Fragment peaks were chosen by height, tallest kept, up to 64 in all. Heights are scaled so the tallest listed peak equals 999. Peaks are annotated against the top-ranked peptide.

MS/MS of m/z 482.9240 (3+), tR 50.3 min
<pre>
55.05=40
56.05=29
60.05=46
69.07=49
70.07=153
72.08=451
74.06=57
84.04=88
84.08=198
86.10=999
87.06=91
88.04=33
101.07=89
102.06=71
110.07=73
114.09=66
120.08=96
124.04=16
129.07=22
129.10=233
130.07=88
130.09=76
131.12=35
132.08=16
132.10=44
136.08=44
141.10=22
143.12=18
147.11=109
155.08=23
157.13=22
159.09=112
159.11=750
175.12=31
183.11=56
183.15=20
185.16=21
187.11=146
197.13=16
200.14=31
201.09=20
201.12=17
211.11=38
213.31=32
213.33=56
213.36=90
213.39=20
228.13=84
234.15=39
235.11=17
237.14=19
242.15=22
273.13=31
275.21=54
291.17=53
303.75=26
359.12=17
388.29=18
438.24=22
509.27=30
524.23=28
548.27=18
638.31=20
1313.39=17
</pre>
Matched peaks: 147.11 = y1 +K; 74.06 = y1^2; 275.21 = y2 +K; 388.29 = y3 +I; 187.11 = b2 +SV; 129.10 = y1-18; 130.09 = y1-17; 60.05 = a1; 159.11 = a2; 200.14 = internal LN-28; 228.13 = internal LN; 359.12 = internal NDE; 72.08 = immonium V; 84.04 = immonium E-18; 84.08 = immonium K-17; 86.10 = immonium L/I; 87.06 = immonium N; 88.04 = immonium D; 102.06 = immonium E; 159.09 = immonium W
Possible sequences:
* SVLNWTNDEIKK - 85%
PTMs: none | Chemical formula: C64H103N17O21 | Theoretical neutral mass: 1445.7514 Da | Matched intensity: 68% | Cleavages seen: 4 of 11 | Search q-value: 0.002 | Residues whose order the peaks leave open: S1-V2, L3-E9

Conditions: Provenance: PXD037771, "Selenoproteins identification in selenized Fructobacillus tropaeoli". Sample organism: Fructobacillus tropaeoli. Conditions of this sample: strain: CRL 2034; material: cell-free extract; medium: MRSf; time: 24 h growth; extract: size-exclusion chromatography selenium peak fraction, trypsin digest. The proteins underwent trypsin digestion. Instrument: Q Exactive HF (fragmentation by HCD).